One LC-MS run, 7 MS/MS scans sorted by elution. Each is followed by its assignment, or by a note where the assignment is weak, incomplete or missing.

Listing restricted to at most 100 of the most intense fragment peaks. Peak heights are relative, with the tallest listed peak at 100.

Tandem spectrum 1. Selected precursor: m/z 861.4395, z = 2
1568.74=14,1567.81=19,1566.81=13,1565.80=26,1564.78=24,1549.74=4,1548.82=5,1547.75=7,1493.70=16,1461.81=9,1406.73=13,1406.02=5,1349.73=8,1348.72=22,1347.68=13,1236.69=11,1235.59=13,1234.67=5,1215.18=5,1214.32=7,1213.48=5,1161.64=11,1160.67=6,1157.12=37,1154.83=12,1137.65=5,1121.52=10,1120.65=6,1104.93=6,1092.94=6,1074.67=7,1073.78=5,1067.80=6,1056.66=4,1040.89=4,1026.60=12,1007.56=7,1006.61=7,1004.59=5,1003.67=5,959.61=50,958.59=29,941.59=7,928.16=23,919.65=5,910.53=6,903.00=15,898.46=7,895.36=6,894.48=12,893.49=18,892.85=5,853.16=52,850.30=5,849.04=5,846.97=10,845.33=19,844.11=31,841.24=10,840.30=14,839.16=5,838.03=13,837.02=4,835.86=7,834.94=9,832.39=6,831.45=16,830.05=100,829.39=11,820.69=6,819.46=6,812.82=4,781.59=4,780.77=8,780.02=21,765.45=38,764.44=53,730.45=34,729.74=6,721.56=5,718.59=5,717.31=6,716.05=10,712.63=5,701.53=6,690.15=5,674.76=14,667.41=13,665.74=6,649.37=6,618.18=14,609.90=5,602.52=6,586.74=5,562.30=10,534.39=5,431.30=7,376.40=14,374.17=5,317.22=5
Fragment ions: 317.22: b1, 374.17: b2, 431.30: b3, 534.39: a4, 562.30: b4, 602.52: y5, 649.37: b5, 764.44: b6, 829.39: y7, 893.49: b7, 894.48: b7 isotope, 941.59: y8-NH3, 958.59: y8, 1006.61: b8, 1056.66: y9-NH3, 1073.78: y9, 1120.65: b9, 1160.67: y10, 1234.67: b10, 1347.68: b11, 1348.72: y12, 1349.73: y12 isotope, 1547.75: b13, 1548.82: b13 isotope
Match: [+229.1629]-SGGMSN[+0.9840]ELNNIISR
Match confidence: 99%

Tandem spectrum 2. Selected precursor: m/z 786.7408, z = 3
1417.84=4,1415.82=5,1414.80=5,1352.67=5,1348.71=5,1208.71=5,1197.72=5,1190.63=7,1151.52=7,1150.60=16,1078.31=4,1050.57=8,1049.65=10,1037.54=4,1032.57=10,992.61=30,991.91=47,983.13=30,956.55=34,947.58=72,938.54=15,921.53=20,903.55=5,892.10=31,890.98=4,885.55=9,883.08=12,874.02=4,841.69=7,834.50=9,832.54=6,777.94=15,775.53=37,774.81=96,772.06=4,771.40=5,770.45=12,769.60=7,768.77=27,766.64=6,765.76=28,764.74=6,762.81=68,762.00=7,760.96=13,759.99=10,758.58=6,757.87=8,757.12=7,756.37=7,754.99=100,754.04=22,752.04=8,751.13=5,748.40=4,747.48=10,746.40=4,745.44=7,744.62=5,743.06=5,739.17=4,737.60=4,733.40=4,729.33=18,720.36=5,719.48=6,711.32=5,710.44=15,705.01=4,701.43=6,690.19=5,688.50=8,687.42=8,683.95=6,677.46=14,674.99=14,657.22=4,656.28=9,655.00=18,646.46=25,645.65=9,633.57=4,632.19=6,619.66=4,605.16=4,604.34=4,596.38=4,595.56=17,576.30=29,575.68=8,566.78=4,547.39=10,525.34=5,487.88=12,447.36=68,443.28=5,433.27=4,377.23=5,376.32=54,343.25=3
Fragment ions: 376.32: y1, 447.36: y2, 525.34: b9++, 547.39: b3, 576.30: y3 or y8++, 595.56: b11-H2O++, 646.46: b4, 655.00: b12++, 674.99: y11-H2O++, 677.46: y4, 683.95: y11++, 710.44: b13-H2O++ or y12-H2O++, 747.48: b5, 748.40: b5 isotope, 754.04: y13-H2O++, 762.81: y13++, 774.81: b14-H2O++, 834.50: b6, 883.08: b16-H2O++, 892.10: b16++, 921.53: y6 or b7, 947.58: b17-H2O++, 956.55: b17++, 983.13: b18-H2O++ or y18-NH3++, 991.91: b18++ or y18++, 992.61: b8, 1032.57: y7-H2O, 1049.65: b9, 1150.60: b10, 1208.71: y9, 1348.71: y11-H2O
Match: [+229.1629]-FGIVTSSAGTGTT[+27.9949]EDTEAK[+229.1629]
Match confidence: 65%
Other candidates: [+229.1629]-FGIVTSSAGTGT[+27.9949]TEDTEAK[+229.1629] [15%]; [+229.1629]-FGIVTSSAGTGTTEDT[+27.9949]EAK[+229.1629] [5%]
Too few site-determining ions to place the modification firmly.

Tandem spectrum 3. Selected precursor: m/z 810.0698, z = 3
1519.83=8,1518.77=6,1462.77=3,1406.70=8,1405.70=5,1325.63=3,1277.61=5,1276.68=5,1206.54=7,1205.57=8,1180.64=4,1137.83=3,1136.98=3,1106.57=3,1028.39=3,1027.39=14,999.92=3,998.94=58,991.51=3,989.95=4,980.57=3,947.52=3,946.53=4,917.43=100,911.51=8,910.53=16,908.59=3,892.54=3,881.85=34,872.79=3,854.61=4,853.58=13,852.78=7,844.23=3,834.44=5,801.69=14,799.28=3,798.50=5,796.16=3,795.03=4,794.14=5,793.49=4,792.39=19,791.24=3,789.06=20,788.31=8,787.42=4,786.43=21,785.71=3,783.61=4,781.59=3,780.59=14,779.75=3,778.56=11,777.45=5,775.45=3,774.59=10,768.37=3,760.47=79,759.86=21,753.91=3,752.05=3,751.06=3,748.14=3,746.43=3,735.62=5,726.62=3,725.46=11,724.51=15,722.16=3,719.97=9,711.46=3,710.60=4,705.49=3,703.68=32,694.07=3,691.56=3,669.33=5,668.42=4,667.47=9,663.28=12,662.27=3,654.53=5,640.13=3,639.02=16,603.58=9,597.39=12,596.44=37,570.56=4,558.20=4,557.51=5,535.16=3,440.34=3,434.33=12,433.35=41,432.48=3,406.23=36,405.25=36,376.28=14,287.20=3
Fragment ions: 376.28: y1, 433.35: y2, 434.33: y2 isotope, 596.44: y3, 597.39: y3 isotope, 603.58: y10-H2O++ or b8++, 639.02: b9++, 654.53: b4, 667.47: y4, 668.42: y4 isotope, 703.68: b10++, 724.51: y5, 759.86: b11++, 853.58: y6, 854.61: y6 isotope, 881.85: b14++, 892.54: y7-H2O, 910.53: y7, 911.51: y7 isotope, 946.53: b6, 947.52: b6 isotope, 998.94: b16++, 1027.39: b17++, 1106.57: b7, 1205.57: b8, 1206.54: b8 isotope, 1276.68: b9, 1405.70: b10, 1518.77: b11
Match: [+229.1629]-AD[-18.0106]QQYEC[+57.0215]VAEIGEGAYGK[+229.1629]
Match confidence: 35%

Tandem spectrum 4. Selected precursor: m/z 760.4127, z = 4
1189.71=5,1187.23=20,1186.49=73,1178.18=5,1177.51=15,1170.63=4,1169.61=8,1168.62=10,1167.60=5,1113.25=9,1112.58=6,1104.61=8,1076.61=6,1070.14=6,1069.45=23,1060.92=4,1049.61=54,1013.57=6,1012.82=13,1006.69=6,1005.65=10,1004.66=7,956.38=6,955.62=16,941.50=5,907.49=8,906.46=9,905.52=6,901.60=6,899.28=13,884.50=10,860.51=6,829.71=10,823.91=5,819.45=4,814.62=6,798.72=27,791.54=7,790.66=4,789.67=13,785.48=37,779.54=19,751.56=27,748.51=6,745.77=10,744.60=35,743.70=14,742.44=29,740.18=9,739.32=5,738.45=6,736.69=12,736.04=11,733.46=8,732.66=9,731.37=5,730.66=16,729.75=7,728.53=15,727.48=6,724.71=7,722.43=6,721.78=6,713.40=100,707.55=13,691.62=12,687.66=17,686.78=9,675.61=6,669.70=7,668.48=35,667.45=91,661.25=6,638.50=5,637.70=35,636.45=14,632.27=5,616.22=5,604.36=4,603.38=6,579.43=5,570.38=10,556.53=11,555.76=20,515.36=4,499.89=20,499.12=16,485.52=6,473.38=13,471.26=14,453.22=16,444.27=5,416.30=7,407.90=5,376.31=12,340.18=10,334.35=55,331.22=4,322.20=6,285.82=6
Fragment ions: 334.35: y4++, 376.31: y1, 473.38: y2, 570.38: y3, 667.45: y4, 668.48: y4 isotope, 691.62: b11++, 744.60: b5, 745.77: b5 isotope, 798.72: b13++, 884.50: y6-NH3, 899.28: b15++ or y23+++, 901.60: y6, 941.50: b7-H2O, 955.62: b16++, 1012.82: b17++, 1069.45: b18++, 1112.58: b19++, 1186.49: b20++
Match: [+229.1629]-LVAC[+57.0215]AQSGHEVTLSNLNLSM[+15.9949]PPPK[+229.1629] isolated at M+1
Match confidence: 95%

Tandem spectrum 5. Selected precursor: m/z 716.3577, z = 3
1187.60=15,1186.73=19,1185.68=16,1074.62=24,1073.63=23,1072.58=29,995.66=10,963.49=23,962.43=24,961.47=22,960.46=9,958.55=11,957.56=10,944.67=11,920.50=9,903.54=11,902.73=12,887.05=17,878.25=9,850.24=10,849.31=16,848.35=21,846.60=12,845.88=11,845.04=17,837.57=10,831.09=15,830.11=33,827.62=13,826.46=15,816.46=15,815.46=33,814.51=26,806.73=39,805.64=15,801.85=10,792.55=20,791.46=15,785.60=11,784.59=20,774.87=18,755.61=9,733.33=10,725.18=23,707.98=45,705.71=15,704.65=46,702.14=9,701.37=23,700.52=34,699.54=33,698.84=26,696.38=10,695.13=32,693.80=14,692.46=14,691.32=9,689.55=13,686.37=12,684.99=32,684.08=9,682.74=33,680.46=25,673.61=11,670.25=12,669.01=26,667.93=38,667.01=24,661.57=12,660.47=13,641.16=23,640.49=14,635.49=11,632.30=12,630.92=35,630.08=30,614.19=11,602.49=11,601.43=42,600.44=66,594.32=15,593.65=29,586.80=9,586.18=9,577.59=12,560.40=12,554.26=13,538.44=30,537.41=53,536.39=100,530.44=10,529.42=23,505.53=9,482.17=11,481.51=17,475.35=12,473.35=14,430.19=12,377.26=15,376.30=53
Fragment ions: 376.30: y1, 377.26: y1 isotope, 529.42: b3, 530.44: b3 isotope, 536.39: y2, 600.44: b4, 667.01: b10++, 699.54: y3, 814.51: y4, 826.46: b6, 902.73: y13++, 957.56: b7, 961.47: y5, 1072.58: b8, 1073.63: b8 isotope, 1074.62: y6, 1185.68: b9
Match: [+229.1629]-LSVAPEMDIM[+15.9949]DYC[+57.0215]K[+229.1629] isolated at M+1
Match confidence: 99%

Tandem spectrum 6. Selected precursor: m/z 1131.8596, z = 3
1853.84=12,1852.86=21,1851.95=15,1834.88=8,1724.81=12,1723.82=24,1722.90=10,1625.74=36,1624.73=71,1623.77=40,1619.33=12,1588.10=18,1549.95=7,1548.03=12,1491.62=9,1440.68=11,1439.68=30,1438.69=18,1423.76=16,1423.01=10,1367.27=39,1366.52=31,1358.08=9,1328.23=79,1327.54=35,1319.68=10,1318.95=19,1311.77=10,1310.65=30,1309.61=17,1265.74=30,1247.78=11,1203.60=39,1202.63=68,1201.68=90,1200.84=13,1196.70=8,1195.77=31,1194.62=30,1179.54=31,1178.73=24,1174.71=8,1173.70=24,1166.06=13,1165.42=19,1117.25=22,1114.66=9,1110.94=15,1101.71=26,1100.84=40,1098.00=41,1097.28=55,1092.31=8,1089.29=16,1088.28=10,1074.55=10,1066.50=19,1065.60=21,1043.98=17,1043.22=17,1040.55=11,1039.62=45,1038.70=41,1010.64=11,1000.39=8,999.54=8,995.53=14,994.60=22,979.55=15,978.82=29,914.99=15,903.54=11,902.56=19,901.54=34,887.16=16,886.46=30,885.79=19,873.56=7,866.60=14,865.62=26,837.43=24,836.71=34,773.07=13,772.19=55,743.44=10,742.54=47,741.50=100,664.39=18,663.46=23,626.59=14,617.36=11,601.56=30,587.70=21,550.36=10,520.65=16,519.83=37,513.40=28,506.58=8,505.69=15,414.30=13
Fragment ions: 414.30: b2, 513.40: b3, 519.83: b7++, 550.36: y4, 601.56: b8++, 626.59: b4, 663.46: y5, 741.50: b5, 742.54: b5 isotope, 772.19: b11++, 836.71: b12++, 865.62: y7, 866.60: y7 isotope, 873.56: a6, 901.54: b6, 902.56: b6 isotope, 978.82: b15++, 994.60: y8, 995.53: y8 isotope, 1010.64: a7, 1038.70: b7, 1043.22: b16++, 1065.60: y9, 1092.31: b17-NH3++, 1097.28: y19++, 1100.84: b17++, 1165.42: b18++, 1173.70: a8, 1178.73: y20++, 1194.62: y10, 1200.84: b19++, 1201.68: b8, 1202.63: b8 isotope, 1309.61: y11, 1327.54: y22++, 1366.52: b22++, 1423.01: b23++, 1438.69: y12, 1623.77: y14, 1722.90: y15, 1834.88: y16-NH3, 1851.95: y16, 1852.86: y16 isotope
Match: [+229.1629]-ALVLDC[+57.0215]HYPEDEVGQEDEAESDIFS[+27.9949]IR
Match confidence: 80%

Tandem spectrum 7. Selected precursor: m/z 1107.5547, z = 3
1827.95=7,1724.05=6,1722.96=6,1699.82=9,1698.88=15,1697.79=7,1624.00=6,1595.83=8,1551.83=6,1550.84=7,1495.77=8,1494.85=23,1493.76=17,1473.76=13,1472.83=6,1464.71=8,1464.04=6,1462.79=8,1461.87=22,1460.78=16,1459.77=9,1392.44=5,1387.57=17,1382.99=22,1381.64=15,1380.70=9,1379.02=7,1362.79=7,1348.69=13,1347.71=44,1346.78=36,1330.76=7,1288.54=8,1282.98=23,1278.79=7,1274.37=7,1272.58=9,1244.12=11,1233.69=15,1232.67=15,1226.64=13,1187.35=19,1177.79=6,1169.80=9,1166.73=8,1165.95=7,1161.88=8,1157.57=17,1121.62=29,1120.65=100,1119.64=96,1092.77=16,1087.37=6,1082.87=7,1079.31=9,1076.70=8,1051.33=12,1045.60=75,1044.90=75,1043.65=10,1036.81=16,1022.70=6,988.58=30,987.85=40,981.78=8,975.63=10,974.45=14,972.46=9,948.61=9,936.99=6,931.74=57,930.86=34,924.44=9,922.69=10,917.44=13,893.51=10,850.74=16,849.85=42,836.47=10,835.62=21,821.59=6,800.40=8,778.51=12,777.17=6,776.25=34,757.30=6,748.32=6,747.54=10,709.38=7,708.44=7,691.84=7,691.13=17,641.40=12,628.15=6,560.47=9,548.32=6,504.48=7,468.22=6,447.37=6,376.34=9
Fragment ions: 376.34: y1, 447.37: y2, 548.32: y3, 560.47: y8++, 641.40: b10++, 691.13: b11++, 747.54: b12++, 776.25: b13++, 778.51: y5, 849.85: b14++, 893.51: y6, 924.44: b6, 930.86: b15++, 987.85: b16++, 1022.70: y7, 1044.90: b17++, 1092.77: b18-H2O++, 1119.64: y8, 1166.73: b9, 1232.67: y9, 1330.76: y10-NH3, 1347.71: y10, 1348.69: y10 isotope, 1362.79: b11-H2O, 1380.70: b11, 1460.78: y11, 1493.76: b12, 1550.84: b13, 1551.83: b13 isotope, 1624.00: y12, 1697.79: b14, 1827.95: y14
Match: [+229.1629]-HYSSGYGQGDVLGFYIN[+0.9840]LPEDTETAK[+229.1629]
Match confidence: 85%
Other candidates: [+229.1629]-HYSSGYGQGDVLGFYINLPEDTETAK[+229.1629] isolated at M+1 [5%]
The 1 Da shift has two readings: isotope or deamidation.

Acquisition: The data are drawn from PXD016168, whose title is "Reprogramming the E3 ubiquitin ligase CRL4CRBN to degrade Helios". The sample is from Homo sapiens. Sample details: run type: fraction series; strain: Jurkat; material: cells; health: T-cell acute lymphoblastic leukemia cell line; time: 4 hours; tmt channels: vehicle (DMSO) x3, ALV1 1 µM, ALV2 1 µM; fraction: 22. Protease used: trypsin. Precursors were fragmented using CID; instrument: Orbitrap Fusion Lumos. Fragment tolerance: 0.5 m/z.